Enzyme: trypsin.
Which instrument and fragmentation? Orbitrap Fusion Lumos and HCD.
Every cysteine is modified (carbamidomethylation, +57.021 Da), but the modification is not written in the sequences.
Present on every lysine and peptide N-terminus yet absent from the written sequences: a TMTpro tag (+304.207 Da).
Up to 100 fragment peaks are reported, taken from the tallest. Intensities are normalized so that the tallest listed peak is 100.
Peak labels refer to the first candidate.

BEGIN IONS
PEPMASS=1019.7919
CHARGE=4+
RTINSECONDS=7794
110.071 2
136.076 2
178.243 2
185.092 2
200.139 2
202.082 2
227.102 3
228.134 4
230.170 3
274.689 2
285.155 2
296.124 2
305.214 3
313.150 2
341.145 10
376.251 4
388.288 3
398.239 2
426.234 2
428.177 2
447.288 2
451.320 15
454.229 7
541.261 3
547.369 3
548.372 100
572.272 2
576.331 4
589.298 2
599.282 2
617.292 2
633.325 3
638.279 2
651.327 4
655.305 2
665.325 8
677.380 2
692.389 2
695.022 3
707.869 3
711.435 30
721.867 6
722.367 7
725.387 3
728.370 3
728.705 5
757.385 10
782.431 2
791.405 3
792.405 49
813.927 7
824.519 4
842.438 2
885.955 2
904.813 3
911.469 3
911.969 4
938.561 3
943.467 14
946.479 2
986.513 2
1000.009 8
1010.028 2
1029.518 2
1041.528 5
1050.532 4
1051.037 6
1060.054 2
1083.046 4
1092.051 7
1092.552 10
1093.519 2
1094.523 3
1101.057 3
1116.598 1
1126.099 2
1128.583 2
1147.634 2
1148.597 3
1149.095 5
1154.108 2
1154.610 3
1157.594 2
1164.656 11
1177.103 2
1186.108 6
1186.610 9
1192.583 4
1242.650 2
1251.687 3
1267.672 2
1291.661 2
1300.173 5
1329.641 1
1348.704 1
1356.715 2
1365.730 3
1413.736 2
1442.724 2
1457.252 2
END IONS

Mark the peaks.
{"y1+ +K": 451.320, "y2+ +P": 548.372, "y2++": 274.689, "y3+ +Y": 711.435, "y4+ +L": 824.519, "y5+ +N": 938.561, "y7+ +PE": 1164.656, "y8+ +S": 1251.687, "y9+ +N": 1365.730, "b1+ +A": 376.251, "b2+ +A": 447.288, "b3+ +E": 576.331, "b4+ +T": 677.380, "b5+ +D": 792.405, "b7+ +PG": 946.479, "b8+ +M(ox)": 1093.519, "b9+ +V": 1192.583, "b10+ +H": 1329.641, "b10++": 665.325, "b11+ +L": 1442.724, "b11++": 721.867, "b12++ +A": 757.385, "b13++ +L": 813.927, "b14++ +G": 842.438, "b15++ +S": 885.955, "b16++ +D": 943.467, "b17++ +L": 1000.009, "b18++ +T": 1050.532, "b19++ +T": 1101.057, "b20++ +L": 1157.594, "b21++ +G": 1186.108, "b22++ +L": 1242.650, "y7-NH3+": 1147.634, "y9-NH3+": 1348.704, "b8-CH4SO+": 1029.518, "b9-CH4SO+": 1128.583, "b18-H2O++": 1041.528, "b19-H2O++": 1092.051, "b20-H2O++": 1148.597, "b21-H2O++": 1177.103, "internal SP": 185.092, "internal LN-CO": 200.139, "internal NS": 202.082, "internal PE": 227.102, "internal LN": 228.134, "internal GLN": 285.155, "internal PEN": 341.145, "internal LGLN": 398.239, "internal NSPE": 428.177, "internal PENL": 454.229, "internal PENLY": 617.292, "internal PGM(ox)VHL": 651.327, "imm(H)": 110.071, "imm(Y)": 136.076, "cleaved tag": 305.214, "b11++ M+1": 722.367, "b18++ M+1": 1051.037, "b19-H2O++ M+1": 1092.552, "b8+ M+1": 1094.523, "b20-H2O++ M+1": 1149.095, "b21++ M+1": 1186.610}

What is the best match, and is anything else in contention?
AAETDPGM(ox)VHLALGSDLTTLGLNLNSPENLYPK
Match confidence: 0.99

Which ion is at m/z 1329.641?
m/z 1329.641 is assigned as b10+, that is, the first 10 residues (AAETDPGMVH), charge 1+.